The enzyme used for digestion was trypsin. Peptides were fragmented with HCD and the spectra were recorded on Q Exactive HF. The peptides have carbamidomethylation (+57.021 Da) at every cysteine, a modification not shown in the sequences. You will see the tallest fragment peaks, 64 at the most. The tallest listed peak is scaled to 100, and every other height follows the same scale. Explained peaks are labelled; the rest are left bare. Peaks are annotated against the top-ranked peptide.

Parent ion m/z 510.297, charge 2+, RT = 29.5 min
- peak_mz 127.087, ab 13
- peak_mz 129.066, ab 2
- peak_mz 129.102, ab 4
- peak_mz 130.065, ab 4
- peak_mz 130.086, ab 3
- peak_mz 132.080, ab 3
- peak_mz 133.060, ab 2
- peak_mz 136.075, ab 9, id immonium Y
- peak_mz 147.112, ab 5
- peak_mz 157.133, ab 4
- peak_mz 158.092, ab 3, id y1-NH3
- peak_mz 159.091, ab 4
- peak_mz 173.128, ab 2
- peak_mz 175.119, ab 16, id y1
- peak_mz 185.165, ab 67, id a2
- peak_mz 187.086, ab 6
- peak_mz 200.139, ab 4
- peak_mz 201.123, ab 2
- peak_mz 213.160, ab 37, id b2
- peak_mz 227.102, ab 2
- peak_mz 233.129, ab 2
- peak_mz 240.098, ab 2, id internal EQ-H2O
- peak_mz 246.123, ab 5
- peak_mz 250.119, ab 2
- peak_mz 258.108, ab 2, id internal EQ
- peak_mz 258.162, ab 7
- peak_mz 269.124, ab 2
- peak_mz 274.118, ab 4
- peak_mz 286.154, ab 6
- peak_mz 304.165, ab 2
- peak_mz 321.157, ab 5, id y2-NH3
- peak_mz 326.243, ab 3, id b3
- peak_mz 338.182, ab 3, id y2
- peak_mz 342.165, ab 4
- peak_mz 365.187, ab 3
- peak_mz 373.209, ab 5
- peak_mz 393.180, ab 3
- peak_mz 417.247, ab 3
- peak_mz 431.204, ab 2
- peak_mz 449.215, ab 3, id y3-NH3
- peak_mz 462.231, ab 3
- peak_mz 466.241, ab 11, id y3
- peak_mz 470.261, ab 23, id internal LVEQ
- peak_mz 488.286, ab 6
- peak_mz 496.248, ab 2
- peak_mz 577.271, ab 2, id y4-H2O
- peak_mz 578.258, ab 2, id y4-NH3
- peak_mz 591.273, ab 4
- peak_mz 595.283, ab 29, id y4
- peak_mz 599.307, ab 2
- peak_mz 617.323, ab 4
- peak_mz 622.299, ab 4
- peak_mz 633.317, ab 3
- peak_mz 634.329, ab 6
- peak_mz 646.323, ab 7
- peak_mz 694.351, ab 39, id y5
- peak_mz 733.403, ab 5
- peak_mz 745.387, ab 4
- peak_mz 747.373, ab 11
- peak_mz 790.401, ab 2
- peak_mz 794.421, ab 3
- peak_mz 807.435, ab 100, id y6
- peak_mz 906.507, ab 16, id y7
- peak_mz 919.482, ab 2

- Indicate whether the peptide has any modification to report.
  No reportable modification.

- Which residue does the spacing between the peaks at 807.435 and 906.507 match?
  The difference is 99.072, which corresponds to valine (V), residue mass 99.068.

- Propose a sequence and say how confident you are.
  IVLVEQYR (prob. 0.99)

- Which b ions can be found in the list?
  b2 and b3.